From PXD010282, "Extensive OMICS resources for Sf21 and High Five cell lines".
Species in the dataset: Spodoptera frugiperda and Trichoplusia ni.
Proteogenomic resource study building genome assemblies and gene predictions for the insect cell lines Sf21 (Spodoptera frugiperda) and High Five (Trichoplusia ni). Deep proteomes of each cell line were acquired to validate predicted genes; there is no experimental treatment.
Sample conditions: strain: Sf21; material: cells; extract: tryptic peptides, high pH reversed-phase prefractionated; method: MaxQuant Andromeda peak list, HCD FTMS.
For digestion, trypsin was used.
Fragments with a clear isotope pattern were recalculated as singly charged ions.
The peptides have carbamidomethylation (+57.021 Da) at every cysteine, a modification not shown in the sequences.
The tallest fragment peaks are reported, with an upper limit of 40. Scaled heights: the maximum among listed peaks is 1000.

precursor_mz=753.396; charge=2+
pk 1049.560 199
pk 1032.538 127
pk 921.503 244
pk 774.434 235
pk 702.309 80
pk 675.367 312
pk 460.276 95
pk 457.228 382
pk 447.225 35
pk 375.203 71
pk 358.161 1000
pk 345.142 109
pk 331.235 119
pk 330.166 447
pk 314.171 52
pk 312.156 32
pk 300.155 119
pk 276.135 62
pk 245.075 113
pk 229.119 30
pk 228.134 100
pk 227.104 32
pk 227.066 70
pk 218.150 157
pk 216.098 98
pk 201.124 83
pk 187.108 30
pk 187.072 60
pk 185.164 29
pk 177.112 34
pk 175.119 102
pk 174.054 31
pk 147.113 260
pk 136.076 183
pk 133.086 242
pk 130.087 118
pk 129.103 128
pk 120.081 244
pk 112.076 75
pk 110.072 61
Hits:
1) [Formyl]-TDLVQFVSQELAK (90%)
Mods: formylation on the N-terminus; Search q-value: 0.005; Neutral mass: 1504.777 Da
Annotation:
b3+: 358.161
a3+: 330.166
b4+: 457.228
y6+: 675.367
y1+: 147.113
y8+: 921.503
imm(F): 120.081
y7+: 774.434
y9+: 1049.560
y2+: 218.150
y1-H2O+: 129.103
y9-NH3+: 1032.538
y3+: 331.235
y1-NH3+: 130.087
b2+: 245.075
internal SQE: 345.142
internal VQ: 228.134
internal SQ: 216.098
y4+: 460.276
y2-NH3+: 201.124
internal VQF: 375.203
b2-H2O+: 227.066
internal QF: 276.135
internal ELA: 314.171
internal DL: 229.119
internal VS: 187.108